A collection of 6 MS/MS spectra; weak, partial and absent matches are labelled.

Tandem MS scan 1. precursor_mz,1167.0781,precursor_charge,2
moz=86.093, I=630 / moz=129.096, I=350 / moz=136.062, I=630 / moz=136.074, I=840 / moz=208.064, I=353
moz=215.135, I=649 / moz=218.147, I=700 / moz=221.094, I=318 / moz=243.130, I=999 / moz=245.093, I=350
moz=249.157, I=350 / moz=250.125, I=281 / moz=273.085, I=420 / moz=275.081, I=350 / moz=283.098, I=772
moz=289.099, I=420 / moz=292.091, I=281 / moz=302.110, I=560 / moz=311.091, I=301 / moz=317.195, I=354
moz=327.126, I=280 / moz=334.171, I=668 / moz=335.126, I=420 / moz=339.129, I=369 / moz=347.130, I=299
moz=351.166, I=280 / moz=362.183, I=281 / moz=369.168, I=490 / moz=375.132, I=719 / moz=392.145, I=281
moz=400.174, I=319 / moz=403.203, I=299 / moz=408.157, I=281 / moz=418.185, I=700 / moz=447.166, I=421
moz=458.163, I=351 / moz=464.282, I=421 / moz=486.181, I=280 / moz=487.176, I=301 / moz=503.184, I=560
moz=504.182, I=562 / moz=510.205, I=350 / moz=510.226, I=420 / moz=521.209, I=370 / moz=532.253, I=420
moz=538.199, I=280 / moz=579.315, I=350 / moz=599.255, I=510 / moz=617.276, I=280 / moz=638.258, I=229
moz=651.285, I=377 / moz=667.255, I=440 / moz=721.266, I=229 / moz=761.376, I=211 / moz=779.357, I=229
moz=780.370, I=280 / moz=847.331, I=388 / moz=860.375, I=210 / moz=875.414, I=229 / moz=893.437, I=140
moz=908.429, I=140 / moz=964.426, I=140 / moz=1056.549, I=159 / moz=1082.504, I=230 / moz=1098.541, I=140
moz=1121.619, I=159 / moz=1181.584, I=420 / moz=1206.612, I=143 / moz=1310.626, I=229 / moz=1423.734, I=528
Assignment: IEGNYGYILEVNC[Carbamidomethyl]QTDFVAK
P(correct): 90%
Intensity explained: 18%
Peak identities: b2 at 243.130, Imm-Y at 136.074, y2 at 218.147, a2 at 215.135, y4 at 464.282, y10 at 1181.584, y5 at 579.315, y9 at 1082.504, y11 at 1310.626

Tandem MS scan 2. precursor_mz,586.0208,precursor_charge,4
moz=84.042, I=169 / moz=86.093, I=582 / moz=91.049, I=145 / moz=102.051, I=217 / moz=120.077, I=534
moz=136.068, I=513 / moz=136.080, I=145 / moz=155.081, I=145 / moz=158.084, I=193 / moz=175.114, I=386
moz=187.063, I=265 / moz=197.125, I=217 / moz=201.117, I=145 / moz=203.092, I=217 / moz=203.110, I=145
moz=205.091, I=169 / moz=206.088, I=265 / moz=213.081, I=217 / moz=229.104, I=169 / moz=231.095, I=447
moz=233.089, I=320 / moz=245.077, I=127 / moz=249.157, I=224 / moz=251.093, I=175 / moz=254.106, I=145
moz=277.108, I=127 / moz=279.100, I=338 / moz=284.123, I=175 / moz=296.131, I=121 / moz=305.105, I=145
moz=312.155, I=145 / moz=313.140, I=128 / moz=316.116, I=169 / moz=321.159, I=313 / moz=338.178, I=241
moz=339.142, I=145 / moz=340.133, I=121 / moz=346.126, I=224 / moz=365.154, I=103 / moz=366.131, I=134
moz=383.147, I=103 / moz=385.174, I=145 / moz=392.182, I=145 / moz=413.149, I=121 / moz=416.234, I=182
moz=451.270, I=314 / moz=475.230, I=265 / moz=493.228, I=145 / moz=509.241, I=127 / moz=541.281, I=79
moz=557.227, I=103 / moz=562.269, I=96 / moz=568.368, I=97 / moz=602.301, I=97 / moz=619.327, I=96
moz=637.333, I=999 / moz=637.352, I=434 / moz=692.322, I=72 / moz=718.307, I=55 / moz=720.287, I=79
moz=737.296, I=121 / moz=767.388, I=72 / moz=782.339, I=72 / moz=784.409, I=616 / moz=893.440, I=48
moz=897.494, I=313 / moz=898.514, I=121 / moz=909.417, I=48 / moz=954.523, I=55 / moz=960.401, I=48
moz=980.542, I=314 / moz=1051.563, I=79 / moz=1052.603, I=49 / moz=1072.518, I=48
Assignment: YDLTEDASTETAM[Oxidation]LFGELYR
P(correct): 90%
Intensity explained: 32%
Peak identities: y5 at 637.333, y6 at 784.409, Imm-L/I at 86.093, b2 at 279.100, y3 at 451.270, y2-NH3 at 321.159, y7 at 897.494, y2 at 338.178, int TED at 346.126, int EDA at 316.116, b3 at 392.182, b4 at 493.228, b6 at 737.296, y5-H2O at 619.327, y9-CH4SO at 1051.563

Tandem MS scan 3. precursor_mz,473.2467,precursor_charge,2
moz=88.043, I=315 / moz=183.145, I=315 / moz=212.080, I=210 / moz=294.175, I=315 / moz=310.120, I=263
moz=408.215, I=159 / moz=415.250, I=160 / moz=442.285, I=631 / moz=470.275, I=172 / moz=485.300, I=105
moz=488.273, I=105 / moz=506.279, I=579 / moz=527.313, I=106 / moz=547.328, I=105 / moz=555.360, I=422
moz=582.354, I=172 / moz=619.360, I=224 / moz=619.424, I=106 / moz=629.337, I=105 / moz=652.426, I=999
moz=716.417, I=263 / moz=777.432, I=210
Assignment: NDPLM[Oxidation]LAR
P(correct): 90%
Intensity explained: 25%
Peak identities: y4 at 506.279, y5-CH4SO at 555.360, y6 at 716.417, y5 at 619.360

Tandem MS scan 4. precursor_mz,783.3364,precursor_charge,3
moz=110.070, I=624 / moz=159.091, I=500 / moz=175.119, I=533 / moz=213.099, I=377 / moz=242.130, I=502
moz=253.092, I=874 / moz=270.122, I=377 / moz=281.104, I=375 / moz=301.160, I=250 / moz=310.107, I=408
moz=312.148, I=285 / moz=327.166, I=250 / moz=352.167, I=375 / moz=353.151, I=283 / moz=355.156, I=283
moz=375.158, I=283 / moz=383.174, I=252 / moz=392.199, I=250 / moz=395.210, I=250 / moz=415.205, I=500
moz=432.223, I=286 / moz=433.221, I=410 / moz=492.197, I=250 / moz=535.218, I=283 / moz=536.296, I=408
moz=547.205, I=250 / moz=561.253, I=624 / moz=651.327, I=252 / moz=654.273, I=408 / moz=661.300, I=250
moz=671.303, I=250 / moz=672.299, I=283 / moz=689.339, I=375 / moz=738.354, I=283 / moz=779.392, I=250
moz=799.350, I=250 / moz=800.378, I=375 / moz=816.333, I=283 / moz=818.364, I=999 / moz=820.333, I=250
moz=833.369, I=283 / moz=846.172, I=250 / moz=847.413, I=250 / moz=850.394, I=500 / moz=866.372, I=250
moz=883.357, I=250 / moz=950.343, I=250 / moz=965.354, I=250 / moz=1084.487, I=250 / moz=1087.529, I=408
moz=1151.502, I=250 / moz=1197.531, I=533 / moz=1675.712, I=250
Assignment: IGEVHDGAATMDWM[Oxidation]EQEQER
P(correct): 80%
Also possible: IGEVHDGAATM[Oxidation]DWMEQEQER, 10%
Peak identities under the best match: y6 at 818.364, Imm-H at 110.070, y4 at 561.253, y1 at 175.119, b12 at 1197.531, Imm-W at 159.091, b9 at 850.394, y3 at 432.223, y5-NH3 at 672.299, y5-H2O at 671.303

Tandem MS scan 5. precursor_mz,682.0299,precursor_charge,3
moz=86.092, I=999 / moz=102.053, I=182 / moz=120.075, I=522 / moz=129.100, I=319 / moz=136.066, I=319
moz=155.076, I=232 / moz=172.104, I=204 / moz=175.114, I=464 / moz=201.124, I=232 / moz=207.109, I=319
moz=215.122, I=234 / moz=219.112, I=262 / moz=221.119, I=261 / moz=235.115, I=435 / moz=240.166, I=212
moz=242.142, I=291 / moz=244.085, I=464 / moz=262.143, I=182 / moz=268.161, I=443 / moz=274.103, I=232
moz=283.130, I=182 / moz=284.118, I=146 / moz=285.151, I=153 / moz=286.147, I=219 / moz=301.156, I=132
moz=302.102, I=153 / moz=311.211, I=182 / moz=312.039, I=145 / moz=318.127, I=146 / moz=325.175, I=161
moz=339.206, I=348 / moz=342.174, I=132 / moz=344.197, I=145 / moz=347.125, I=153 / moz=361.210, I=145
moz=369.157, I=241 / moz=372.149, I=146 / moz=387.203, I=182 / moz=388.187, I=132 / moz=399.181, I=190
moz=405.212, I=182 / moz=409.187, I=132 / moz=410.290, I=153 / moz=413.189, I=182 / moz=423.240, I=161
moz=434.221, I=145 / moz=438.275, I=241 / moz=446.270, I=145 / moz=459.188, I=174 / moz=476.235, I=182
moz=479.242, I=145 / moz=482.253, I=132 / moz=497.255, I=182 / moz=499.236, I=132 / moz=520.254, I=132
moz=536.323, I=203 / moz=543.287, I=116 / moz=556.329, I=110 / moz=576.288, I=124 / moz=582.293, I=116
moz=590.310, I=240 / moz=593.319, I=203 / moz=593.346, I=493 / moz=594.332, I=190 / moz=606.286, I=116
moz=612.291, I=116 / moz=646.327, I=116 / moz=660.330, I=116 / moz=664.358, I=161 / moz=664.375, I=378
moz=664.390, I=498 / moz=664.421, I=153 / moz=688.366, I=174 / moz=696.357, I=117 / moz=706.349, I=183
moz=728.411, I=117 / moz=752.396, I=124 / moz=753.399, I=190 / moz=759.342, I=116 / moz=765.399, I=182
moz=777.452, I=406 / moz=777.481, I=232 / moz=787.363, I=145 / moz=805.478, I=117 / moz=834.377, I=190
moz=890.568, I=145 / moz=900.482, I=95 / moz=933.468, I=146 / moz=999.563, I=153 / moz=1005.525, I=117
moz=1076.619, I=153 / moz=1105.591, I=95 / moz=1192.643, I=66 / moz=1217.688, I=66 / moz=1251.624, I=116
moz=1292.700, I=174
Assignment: GADAPGIAVTDGEILAGIFTR
P(correct): 90%
Intensity explained: 11%
Peak identities: y5 at 593.346, y6 at 664.375, y7 at 777.481, y4 at 536.323, y12 at 1292.700, y3 at 423.240, y10 at 1076.619, y8 at 890.568, b9 at 752.396, b7 at 582.293

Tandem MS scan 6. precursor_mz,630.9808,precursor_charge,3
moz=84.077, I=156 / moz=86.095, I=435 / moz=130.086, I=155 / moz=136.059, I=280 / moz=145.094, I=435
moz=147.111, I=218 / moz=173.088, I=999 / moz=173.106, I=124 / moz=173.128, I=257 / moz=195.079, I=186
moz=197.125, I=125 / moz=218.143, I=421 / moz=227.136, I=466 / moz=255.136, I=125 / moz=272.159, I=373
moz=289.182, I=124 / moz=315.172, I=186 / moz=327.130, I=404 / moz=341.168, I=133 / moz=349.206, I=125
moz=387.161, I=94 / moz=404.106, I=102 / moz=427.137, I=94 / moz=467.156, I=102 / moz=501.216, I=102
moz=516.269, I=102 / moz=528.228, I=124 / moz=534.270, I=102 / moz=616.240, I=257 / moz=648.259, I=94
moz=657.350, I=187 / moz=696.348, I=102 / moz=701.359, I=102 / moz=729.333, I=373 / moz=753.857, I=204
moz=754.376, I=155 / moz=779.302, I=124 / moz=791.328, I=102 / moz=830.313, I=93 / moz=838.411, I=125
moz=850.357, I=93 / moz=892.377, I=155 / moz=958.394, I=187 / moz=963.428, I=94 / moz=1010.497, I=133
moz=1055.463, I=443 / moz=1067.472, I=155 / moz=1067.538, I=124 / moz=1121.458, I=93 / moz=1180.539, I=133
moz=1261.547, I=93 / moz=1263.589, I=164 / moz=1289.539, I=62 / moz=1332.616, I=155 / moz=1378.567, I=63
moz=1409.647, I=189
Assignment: TAVLPGGDIGGDRDDYAAK
P(correct): 90%
Intensity explained: 20%
Peak identities: Imm-L/I at 86.095, b3 at 272.159, y1 at 147.111, y15²⁺ at 753.857, y14 at 1409.647, y1-NH3 at 130.086, y10 at 1067.472, y11 at 1180.539, y7 at 838.411, y3 at 289.182

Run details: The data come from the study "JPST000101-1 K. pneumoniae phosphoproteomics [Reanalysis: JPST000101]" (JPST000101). Sampled organism(s): Klebsiella pneumoniae. Phosphoproteomics of bacteria using a phosphopeptide enrichment protocol designed to identify over 1000 phosphopeptides from a single bacterial sample, used to define serine/threonine phosphorylation motifs. Protease used: trypsin. Instrument: TripleTOF 5600.